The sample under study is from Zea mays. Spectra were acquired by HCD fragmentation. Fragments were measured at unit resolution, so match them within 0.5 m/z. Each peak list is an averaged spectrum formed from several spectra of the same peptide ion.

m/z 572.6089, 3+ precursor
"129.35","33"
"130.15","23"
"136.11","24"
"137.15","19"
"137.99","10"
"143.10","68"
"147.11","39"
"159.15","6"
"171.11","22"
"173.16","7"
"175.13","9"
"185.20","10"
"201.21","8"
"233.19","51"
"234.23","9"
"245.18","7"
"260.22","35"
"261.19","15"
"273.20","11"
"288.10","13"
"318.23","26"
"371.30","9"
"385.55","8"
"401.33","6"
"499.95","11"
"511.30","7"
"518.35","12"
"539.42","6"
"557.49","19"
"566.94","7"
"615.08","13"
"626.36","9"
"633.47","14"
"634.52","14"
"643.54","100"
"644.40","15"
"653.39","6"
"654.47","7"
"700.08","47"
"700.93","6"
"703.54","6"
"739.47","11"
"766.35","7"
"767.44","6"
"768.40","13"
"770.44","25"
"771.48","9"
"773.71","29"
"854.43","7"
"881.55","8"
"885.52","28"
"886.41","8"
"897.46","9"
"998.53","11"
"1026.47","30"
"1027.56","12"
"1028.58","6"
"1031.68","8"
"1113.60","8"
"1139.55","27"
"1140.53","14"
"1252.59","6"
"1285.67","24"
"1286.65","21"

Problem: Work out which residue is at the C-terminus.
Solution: It is lysine (K).

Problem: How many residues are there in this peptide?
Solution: Its length is 15 residues.

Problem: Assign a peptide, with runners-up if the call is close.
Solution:
  GLFLGDDLDHDEEIK - 0.99

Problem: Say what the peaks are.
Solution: 129.35 -> y1-H2O, 143.10 -> a2, 147.11 -> y1, 171.11 -> b2, 260.22 -> y2, 318.23 -> b3, 371.30 -> y3-H2O, 499.95 -> y8++, 518.35 -> y4, 557.49 -> y9++, 566.94 -> precursor-H2O+++, 615.08 -> y10++, 633.47 -> y5, 643.54 -> y11++, 700.08 -> y12++, 770.44 -> y6, 771.48 -> y6 iso1, 773.71 -> y13++, 885.52 -> y7, 886.41 -> y7 iso1, 998.53 -> y8, 1113.60 -> y9, 1285.67 -> y11, 1286.65 -> y11 iso1

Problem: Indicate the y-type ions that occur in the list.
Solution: y1, y2, y4, y5, y6, y7, y8, y9, y10, y11, y12 and y13.

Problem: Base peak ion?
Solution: You are looking at y11++ at m/z 643.54, which corresponds to the last 11 residues (GDDLDHDEEIK), charge 2+.

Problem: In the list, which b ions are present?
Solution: b2 and b3.